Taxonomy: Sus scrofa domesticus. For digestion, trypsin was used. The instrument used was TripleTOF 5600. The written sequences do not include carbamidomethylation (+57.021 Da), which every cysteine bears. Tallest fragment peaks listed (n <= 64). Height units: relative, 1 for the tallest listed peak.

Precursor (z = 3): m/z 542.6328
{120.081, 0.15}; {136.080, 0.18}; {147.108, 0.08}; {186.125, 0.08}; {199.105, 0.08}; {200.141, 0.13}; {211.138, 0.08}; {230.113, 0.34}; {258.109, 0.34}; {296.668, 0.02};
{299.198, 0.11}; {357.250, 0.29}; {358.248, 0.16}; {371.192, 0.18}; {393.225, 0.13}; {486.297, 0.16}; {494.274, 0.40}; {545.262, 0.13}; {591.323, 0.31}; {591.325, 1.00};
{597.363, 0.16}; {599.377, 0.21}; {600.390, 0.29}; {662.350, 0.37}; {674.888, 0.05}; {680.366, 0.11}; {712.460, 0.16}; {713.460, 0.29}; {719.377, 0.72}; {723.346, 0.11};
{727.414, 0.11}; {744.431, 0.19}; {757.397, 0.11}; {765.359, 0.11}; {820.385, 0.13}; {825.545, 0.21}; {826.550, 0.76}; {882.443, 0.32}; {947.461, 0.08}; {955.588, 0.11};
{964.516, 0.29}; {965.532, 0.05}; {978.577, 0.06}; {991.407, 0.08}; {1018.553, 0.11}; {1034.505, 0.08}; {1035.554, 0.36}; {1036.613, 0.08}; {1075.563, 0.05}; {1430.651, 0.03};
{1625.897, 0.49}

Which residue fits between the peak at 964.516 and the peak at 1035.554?
Gap 71.038: alanine (A), residue mass 71.037.

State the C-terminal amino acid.
R = arginine.

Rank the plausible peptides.
LKINQFYGAPTAFR (prob. 0.99)

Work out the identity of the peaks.
591.325 y5, 719.377 y7, 494.274 y4, 662.350 y6, 1035.554 b9, 882.443 y8, 964.516 b8, 744.431 b6, 597.363 b5, 120.081 immonium F, 393.225 y3, 727.414 b6-NH3, 1018.553 b9-NH3, 199.105 int(PT)

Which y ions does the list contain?
y3, y4, y5, y6, y7 and y8.

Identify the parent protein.
Acetyl-coenzyme A synthetase (ACSS1, A0A4X1V6Y3), residues 363 to 376 (other genes whose proteins hold it: 7).